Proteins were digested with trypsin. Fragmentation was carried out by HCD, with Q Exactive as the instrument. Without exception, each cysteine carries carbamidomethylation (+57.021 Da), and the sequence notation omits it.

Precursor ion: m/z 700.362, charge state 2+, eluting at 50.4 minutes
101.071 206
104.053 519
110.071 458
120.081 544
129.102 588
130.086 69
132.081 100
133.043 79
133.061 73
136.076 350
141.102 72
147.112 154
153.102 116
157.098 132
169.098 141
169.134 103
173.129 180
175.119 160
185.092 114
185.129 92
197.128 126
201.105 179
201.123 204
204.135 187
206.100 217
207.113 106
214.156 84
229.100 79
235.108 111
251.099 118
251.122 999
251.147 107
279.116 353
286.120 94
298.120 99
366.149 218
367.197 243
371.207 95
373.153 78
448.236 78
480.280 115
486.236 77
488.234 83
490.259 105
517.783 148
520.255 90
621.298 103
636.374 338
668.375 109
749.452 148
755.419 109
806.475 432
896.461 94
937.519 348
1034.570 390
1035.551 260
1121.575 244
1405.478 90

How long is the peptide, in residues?
Residue count: 13.

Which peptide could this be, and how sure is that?
MFSPMGIGVLYGK, 99%

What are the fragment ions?
* 147.112 = y1
* 204.135 = y2
* 367.197 = y3
* 480.280 = y4
* 636.374 = y6
* 749.452 = y7
* 806.475 = y8
* 937.519 = y9
* 1034.570 = y10
* 517.783 = y10++
* 279.116 = b2
* 366.149 = b3
* 129.102 = y1-H2O
* 130.086 = y1-NH3
* 251.122 = a2
* 157.098 = internal GV
* 185.092 = internal SP
* 201.105 = internal PM-CO
* 207.113 = internal FS-CO
* 229.100 = internal PM
* 235.108 = internal FS
* 286.120 = internal PMG
* 373.153 = internal SPMG
* 104.053 = immonium M
* 120.081 = immonium F
* 136.076 = immonium Y

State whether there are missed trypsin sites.
No.

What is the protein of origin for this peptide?
Cysteine desulfurase (sufS, E6MIJ8, Pseudoramibacter alactolyticus), residues 227 to 239.

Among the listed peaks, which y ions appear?
y1, y2, y3, y4, y6, y7, y8, y9 and y10.